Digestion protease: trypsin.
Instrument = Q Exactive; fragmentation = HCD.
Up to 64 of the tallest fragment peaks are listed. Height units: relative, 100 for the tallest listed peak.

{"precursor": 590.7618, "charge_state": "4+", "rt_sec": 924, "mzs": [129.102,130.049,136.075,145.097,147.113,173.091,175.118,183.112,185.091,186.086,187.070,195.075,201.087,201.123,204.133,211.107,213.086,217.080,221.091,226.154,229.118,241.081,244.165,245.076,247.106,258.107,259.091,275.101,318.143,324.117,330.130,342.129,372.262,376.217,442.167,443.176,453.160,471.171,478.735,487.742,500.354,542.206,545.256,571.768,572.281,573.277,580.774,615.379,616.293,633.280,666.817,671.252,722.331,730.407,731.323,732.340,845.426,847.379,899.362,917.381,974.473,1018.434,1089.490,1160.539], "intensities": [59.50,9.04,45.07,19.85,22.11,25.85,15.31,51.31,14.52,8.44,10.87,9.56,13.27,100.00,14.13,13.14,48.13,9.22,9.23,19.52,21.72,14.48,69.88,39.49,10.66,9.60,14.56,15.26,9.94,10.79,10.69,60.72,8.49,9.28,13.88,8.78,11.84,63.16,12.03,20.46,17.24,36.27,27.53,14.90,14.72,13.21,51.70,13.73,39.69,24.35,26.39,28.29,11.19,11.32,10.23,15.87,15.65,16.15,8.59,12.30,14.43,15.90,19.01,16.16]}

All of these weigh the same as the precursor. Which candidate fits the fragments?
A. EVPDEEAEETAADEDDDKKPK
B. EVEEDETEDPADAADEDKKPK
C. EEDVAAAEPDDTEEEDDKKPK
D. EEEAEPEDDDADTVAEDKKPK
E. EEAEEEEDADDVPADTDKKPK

Option A, EVPDEEAEETAADEDDDKKPK. Matched b and y ions per candidate: 17 for A, 6 for B, 7 for C, 6 for D and 7 for E.

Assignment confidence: almost certain
Fragment annotation: 129.10 y(1)-18, 147.11 y(1), 201.12 a(2), 211.11 b(2)-18, 226.15 y(2)-18, 229.12 b(2), 244.17 y(2), 258.11 AAD internal, 324.12 PDE-18 internal, 330.13 EEA internal, 342.13 PDE internal, 372.26 y(3), 471.17 PDEE internal, 478.74 y(8)-18^2, 487.74 y(8)^2, 500.35 y(4), 542.21 PDEEA internal, 545.26 y(9)^2, 571.77 y(10)-18^2, 580.77 y(10)^2, 615.38 y(5), 616.29 y(11)^2, 666.82 y(12)^2, 671.25 PDEEAE internal, 722.33 y(13)-18^2, 730.41 y(6), 845.43 y(7), 899.36 b(8), 974.47 y(8), 1089.49 y(9), 1160.54 y(10)